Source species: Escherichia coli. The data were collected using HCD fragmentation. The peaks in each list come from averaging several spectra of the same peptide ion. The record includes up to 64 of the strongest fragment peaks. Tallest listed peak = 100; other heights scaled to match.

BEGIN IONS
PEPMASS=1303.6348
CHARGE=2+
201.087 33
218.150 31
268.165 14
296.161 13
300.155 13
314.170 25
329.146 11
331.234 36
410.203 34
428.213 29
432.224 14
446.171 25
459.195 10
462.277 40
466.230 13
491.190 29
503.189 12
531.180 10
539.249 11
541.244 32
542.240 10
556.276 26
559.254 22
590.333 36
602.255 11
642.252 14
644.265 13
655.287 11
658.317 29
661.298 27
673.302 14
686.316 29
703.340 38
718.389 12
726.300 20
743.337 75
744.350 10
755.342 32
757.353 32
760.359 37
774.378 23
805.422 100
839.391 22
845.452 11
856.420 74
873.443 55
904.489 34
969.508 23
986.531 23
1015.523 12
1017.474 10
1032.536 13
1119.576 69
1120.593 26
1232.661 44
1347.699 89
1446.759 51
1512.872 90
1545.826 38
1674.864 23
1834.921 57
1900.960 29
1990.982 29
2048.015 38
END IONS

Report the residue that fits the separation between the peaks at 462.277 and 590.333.
The two peaks differ by 128.056; this matches glutamine (Q), residue mass 128.059.

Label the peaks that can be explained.
y2 +AK (218.150), y3 +L (331.234), y4 +M (462.277), y5 +Q (590.333), y6 +Q (718.389), y7 +S (805.422), y8 +V (904.489), y9 +Q (1032.536), y10 +S (1119.576), y11 +L (1232.661), y12 +D (1347.699), y13 +V (1446.759), y14 +V (1545.826), y15 +E (1674.864), y16 +C[+57.0215] (1834.921), y18 +GV (1990.982), y19 +G (2048.015), b2 +EA (201.087), b3 +I (314.170), b4 +N (428.213), b5 +M (559.254), b7 +GG (673.302), y9-NH3 (1015.523), b3-H2O (296.161), b4-H2O (410.203), b5-H2O (541.244), b7-H2O (655.287), b8-NH3 (755.342), int. GVC[+57.0215]E (446.171), b5-H2O+i (542.240), y10+i (1120.593)

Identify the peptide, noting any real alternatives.
EAINMGGVC[+57.0215]EVVDLSQVSQQMLAK
P(correct): 0.99

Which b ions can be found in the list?
b2, b3, b4, b5 and b7.

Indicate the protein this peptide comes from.
Protein-glutamate methylesterase/protein-glutamine glutaminase (cheB, P07330), residues 317 to 340.

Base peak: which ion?
Peak m/z 805.422 -> y7: the last 7 residues (SQQMLAK), charge 1+.

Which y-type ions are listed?
y2, y3, y4, y5, y6, y7, y8, y9, y10, y11, y12, y13, y14, y15, y16, y18 and y19.